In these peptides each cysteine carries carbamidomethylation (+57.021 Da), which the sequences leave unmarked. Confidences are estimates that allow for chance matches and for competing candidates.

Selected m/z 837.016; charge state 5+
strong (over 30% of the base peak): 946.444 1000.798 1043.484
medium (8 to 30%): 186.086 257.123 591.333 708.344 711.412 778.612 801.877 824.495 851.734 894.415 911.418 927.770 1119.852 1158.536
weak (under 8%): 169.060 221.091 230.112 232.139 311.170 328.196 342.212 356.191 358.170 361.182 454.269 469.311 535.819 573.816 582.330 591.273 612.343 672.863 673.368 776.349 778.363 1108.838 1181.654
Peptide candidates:
- ANAVKQVLTQQYGVESSRVDSVGYGETRPVADNATEEGR, 90%
Elemental formula: C175H282N54O65; Calculated mass: 4180.0421 Da; Backbone bonds with an ion: 17 of 38; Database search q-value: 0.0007; Neutral mass: 4180.044 Da; Residues whose order the peaks leave open: A1-N2, K5-Q6, T9-Q10, G13-V14, E15-V22, G23-E26, T27-R28, P29-D32, N33-A34, T35-E36, G38-R39
Fragment assignments: 169.060 is b2-NH3 | 186.086 is b2 | 221.091 is internal YG | 230.112 is internal TQ | 232.139 is y2 | 257.123 is b3 | 328.196 is a4 | 356.191 is b4 | 358.170 is internal TQQ | 361.182 is y3 | 454.269 is b9-H2O 2+ | 469.311 is internal KQVL | 582.330 is b11-H2O 2+ | 591.273 is y5 | 591.333 is b11 2+ | 612.343 is b6 | 672.863 is b12 2+ | 673.368 is b12 2+ isotope | 708.344 is y13 2+ | 711.412 is b7 | 776.349 is y7 | 824.495 is b8 | 894.415 is y25 3+ | 911.418 is y17 2+ | 946.444 is y27 3+ | 1000.798 is y28 3+ | 1043.484 is y29 3+ | 1119.852 is y31 3+ | 1158.536 is y11 | 1181.654 is b11

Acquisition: Digestion: trypsin. Setup: Orbitrap Fusion Lumos, HCD.